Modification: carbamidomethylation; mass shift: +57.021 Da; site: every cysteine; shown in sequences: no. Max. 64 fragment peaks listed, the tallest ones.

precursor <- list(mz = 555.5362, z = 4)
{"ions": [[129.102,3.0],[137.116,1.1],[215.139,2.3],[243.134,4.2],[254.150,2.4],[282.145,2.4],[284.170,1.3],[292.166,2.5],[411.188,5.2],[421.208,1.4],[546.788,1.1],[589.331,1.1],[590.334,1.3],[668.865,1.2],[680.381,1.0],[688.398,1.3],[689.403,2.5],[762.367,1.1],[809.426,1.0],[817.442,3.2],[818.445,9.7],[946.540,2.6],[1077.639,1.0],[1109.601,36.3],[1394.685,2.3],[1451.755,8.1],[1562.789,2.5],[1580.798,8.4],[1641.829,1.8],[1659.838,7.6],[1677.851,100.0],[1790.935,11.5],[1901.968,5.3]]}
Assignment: LGQ[+0.9840]ELCGMLHRPRHATVSR
How sure: 0.50
Runners-up: -
Peak labels: 215.139 int EL-CO | 243.134 int EL | 282.145 b3-H2O | 411.188 b4-H2O | 809.426 y7-NH3 | 1659.838 y14-H2O | 1677.851 y14 | 1790.935 y15 | 1901.968 y16-H2O

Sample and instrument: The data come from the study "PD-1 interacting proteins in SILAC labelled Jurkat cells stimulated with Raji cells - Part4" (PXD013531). The material is from Homo sapiens. Recorded for this sample: strain: Jurkat T cells with heavy-labelled Raji B cells; material: PD-1-OST affinity-purified complexes from cell lysate; extract: Strep-Tactin affinity purification. Proteolysis: trypsin. Acquired on Orbitrap Fusion Lumos. These are deconvoluted peaks, so an ion of higher charge, the precursor included, can appear at its 1+ m/z.